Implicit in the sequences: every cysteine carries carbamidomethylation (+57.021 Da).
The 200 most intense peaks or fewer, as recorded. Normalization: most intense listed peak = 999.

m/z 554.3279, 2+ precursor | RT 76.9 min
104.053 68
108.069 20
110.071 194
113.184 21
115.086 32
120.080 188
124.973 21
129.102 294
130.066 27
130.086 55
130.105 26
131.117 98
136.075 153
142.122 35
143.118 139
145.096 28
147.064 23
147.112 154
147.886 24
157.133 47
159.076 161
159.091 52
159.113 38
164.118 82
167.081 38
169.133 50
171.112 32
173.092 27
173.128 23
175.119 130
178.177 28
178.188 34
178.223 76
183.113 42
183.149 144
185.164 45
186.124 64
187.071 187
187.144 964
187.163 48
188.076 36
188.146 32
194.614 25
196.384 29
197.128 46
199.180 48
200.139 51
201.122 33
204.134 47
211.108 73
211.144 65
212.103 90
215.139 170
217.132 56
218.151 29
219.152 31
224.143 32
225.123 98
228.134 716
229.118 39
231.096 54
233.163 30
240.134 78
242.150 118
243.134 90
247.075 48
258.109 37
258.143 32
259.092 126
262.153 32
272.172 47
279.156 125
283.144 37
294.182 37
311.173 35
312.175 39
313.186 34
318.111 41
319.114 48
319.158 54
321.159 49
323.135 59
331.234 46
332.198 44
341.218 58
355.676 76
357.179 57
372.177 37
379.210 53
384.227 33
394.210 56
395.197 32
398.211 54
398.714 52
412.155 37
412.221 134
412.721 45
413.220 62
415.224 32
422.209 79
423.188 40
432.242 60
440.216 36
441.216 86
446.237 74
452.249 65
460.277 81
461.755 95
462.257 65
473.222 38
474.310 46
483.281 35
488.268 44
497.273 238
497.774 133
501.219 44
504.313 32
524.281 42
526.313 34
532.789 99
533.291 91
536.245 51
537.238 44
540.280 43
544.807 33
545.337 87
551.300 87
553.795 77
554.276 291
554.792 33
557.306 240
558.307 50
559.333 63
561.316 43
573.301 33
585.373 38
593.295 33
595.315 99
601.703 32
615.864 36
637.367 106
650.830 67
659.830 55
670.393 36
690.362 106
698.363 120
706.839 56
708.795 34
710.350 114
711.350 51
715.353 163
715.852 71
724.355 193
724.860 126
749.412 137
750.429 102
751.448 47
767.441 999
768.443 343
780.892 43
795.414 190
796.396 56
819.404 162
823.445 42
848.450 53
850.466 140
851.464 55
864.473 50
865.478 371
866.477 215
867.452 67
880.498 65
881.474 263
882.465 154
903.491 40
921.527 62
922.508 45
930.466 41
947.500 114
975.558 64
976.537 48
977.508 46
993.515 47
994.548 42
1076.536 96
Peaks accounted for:
| m/z | ion |
|---|---|
| 175.119 | y1 +R |
| 262.153 | y2 +S |
| 557.306 | y5 +PPT |
| 279.156 | y5 2+ |
| 670.393 | y6 +L |
| 767.441 | y7 +P |
| 384.227 | y7 2+ |
| 228.134 | b2 +LN |
| 341.218 | b3 +I |
| 540.280 | y5-NH3 |
| 211.108 | b2-NH3 |
| 200.139 | a2 |
| 558.307 | y5 13C |
| 768.443 | y7 13C |
Candidate: LNIPLPPTSR
Probability correct: 90%
Modified residues: none
Calculated mass: 1106.6448 Da
Precursor mass error: -3.2 ppm
Intensity explained: 18%
Bond coverage: 6 of 9
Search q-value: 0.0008
Protein: Dol-P-Glc:Glc(2)Man(9)GlcNAc(2)-PP-Dol alpha-1,2-glucosyltransferase (ALG10, Q5BKT4)
Protein positions: 427-436
Protein's organism: Homo sapiens
Observed mass: 1106.641 Da

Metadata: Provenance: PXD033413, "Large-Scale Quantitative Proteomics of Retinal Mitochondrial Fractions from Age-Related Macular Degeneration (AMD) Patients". Organism(s): Homo sapiens. The sample: material: retinal pigment epithelium, organelle-enriched fraction; clinical group: early AMD (Minnesota Grading System stage 2). Cleaved with trypsin. Source instrument: Orbitrap Fusion Lumos.